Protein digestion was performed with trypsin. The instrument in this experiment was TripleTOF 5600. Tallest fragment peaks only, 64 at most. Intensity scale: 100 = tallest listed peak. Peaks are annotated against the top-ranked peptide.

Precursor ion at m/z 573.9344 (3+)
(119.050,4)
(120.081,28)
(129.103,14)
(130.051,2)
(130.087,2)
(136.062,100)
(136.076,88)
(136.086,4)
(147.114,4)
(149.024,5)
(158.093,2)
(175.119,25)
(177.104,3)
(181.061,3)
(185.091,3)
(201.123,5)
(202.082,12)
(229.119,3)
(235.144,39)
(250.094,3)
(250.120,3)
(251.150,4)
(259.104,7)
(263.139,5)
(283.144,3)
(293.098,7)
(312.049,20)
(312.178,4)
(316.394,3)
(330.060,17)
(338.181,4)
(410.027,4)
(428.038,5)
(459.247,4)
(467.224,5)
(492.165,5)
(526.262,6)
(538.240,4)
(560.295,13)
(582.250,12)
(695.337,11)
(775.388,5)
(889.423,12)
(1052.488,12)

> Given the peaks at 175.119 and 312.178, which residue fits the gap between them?
The step is 137.059; histidine (H) has residue mass 137.059 and matches it.

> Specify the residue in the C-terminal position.
R = arginine.

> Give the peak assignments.
120.081 [Imm-F] | 136.076 [Imm-Y] | 158.093 [y1-NH3+] | 175.119 [y1+] | 202.082 [internal-NS] | 235.144 [a2+] | 259.104 [internal-NSG] | 263.139 [b2+] | 312.178 [y2+] | 459.247 [y3+] | 560.295 [y4+] | 775.388 [y6+] | 889.423 [y7+] | 1052.488 [y8+]

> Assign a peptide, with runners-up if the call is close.
YVNSGFYNNTTFHR
Posterior probability: 99%